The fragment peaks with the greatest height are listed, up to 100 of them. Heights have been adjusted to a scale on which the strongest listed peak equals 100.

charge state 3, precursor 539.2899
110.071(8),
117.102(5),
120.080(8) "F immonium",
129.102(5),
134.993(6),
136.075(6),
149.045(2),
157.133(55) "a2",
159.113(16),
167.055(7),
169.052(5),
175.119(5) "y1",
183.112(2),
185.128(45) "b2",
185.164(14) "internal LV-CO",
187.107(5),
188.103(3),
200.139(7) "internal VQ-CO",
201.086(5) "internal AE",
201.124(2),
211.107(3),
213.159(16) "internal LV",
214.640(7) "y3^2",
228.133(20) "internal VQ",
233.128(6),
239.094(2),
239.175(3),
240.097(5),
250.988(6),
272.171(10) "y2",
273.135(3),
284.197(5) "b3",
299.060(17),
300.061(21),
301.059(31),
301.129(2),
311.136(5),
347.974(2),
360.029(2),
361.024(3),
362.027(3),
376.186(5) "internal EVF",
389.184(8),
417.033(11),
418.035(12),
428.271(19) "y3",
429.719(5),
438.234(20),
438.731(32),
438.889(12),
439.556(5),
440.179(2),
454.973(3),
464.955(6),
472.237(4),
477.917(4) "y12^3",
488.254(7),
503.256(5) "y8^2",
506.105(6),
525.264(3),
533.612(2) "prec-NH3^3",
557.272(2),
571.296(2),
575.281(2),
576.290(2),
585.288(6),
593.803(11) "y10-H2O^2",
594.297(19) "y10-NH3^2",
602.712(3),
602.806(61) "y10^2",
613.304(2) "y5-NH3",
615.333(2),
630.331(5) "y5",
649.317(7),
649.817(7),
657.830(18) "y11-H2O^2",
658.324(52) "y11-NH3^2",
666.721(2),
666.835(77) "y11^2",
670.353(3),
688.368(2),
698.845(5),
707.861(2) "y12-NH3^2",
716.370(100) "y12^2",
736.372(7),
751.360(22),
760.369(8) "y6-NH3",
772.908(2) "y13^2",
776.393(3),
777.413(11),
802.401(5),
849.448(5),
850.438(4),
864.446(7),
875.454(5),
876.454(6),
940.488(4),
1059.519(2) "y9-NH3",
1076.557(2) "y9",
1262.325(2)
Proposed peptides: {"ALVQQAEVFSDRPR": "99%"}
Calculated monoisotopic mass: 1614.8478 Da; Intensity explained: 57%; Backbone bonds with an ion: 10 of 13; Taxon: Homo sapiens; Neutral mass: 1614.848 Da

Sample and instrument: Origin (species): Homo sapiens. Fragmented by HCD.